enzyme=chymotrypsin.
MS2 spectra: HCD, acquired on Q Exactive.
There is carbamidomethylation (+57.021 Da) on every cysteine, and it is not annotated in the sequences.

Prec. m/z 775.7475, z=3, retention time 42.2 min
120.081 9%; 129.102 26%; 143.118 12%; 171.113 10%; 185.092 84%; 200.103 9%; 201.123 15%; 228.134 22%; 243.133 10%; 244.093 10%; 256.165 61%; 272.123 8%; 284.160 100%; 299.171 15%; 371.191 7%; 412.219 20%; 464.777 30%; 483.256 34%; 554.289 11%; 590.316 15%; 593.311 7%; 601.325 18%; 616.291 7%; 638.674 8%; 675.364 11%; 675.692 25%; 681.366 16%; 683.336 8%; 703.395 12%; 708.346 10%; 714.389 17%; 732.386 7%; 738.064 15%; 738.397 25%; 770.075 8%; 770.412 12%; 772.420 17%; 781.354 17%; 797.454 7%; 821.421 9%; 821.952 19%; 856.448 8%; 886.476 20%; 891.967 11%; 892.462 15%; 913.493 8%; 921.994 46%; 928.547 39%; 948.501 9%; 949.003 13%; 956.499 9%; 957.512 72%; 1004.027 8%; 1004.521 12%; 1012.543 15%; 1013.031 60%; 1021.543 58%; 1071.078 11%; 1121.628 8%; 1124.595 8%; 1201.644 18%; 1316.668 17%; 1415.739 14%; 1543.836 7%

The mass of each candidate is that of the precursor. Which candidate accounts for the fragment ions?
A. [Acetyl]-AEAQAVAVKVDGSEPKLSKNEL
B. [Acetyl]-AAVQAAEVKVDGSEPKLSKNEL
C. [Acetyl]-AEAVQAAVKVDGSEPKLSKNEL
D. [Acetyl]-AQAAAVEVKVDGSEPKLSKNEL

Result: B, [Acetyl]-AAVQAAEVKVDGSEPKLSKNEL.

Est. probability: 0.99
Peak assignments: {"y5": 590.316, "y6": 703.395, "y8": 928.547, "y8++": 464.777, "y11": 1201.644, "y11++": 601.325, "y12": 1316.668, "y13": 1415.739, "y14": 1543.836, "y14++": 772.420, "y15++": 821.952, "y16++": 886.476, "y17++": 921.994, "y18++": 957.512, "y19++": 1021.543, "y19+++": 681.366, "y20++": 1071.078, "y20+++": 714.389, "y21+++": 738.064, "b2": 185.092, "b3": 284.160, "b4": 412.219, "b5": 483.256, "b6": 554.289, "b7": 683.336, "b11": 1124.595, "y2-H2O": 243.133, "y18-H2O++": 948.501, "y18-NH3++": 949.003, "y19-H2O++": 1012.543, "y19-NH3++": 1013.031, "a3": 256.165, "precursor-NH3+++": 770.075, "AV-CO internal": 143.118, "AV internal": 171.113, "QA internal": 200.103, "LS internal": 201.123, "VQ internal": 228.134, "NE internal": 244.093, "AAE internal": 272.123, "AVQ internal": 299.171, "AAEV internal": 371.191, "y21+++ isotope": 738.397, "precursor-NH3+++ isotope": 770.412}